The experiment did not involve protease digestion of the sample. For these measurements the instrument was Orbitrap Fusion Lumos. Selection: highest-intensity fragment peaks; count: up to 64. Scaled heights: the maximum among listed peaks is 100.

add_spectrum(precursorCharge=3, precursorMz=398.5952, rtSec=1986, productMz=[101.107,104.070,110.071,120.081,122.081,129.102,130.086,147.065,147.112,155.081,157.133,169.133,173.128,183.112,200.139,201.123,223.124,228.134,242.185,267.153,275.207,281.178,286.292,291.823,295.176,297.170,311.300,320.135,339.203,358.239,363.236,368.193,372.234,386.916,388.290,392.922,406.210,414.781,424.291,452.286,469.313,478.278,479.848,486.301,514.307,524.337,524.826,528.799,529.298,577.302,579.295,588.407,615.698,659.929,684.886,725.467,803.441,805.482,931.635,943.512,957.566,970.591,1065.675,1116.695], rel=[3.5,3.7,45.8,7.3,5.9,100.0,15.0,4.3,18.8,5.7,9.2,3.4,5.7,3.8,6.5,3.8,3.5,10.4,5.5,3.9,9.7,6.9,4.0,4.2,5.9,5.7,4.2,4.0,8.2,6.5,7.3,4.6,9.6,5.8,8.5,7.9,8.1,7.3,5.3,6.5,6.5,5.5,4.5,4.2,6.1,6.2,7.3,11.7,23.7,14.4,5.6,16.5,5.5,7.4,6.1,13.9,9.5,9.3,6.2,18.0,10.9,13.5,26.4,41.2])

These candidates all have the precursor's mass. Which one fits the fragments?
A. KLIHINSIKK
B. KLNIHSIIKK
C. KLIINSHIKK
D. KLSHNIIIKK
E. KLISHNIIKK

The answer is B. b and y ions matched: 6 for A, 10 for B, 6 for C, 6 for D and 6 for E.

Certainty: 0.99
Fragment annotation:
  147.11 y1
  275.21 y2
  388.29 y3
  588.41 y5
  725.47 y6
  363.24 y6(2+)
  1065.68 y9
  242.19 b2
  469.31 b4
  524.34 b9(2+)
  129.10 y1-H2O
  130.09 y1-NH3
  524.83 y9-NH3(2+)
  339.20 b3-NH3
  452.29 b4-NH3
  295.18 b5-NH3(2+)
  101.11 a1
  392.92 p-NH3(3+)
  478.28 int. LNIH
  110.07 H immonium